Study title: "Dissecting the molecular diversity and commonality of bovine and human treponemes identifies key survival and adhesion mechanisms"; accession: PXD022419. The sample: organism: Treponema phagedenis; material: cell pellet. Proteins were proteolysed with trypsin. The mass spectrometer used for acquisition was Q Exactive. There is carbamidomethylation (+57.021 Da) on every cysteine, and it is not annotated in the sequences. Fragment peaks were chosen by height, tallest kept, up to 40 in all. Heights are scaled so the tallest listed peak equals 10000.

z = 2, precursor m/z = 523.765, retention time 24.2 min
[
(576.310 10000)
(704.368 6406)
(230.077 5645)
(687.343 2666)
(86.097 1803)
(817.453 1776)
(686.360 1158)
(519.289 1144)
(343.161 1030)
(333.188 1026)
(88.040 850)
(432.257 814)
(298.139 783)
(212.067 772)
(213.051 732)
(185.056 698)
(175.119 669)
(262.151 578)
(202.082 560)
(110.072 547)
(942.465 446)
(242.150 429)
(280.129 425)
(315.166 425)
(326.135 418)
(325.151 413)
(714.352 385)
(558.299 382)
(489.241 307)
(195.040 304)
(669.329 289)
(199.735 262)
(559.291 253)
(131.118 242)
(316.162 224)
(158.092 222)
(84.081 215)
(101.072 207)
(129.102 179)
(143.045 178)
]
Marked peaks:
175.119: y1 +R
333.188: y3 +GT
704.368: y6 +EKN
817.453: y7 +I
230.077: b2 +DN
343.161: b3 +I
158.092: y1-NH3
316.162: y3-NH3
558.299: y5-NH3
686.360: y6-H2O
687.343: y6-NH3
212.067: b2-H2O
213.051: b2-NH3
325.151: b3-H2O
326.135: b3-NH3
88.040: a1
202.082: a2
315.166: a3
84.081: imm. K-NH3
86.097: imm. L/I
Proposed sequence: DNIEKNGTR (confidence 99%)
Modifications: none
Chemical formula: C41H71N15O17
Calculated monoisotopic mass: 1045.5152 Da
Bond coverage: 4 of 8
From protein: Uncharacterized protein (HMPREF9195_00318, A0AA87TFJ0)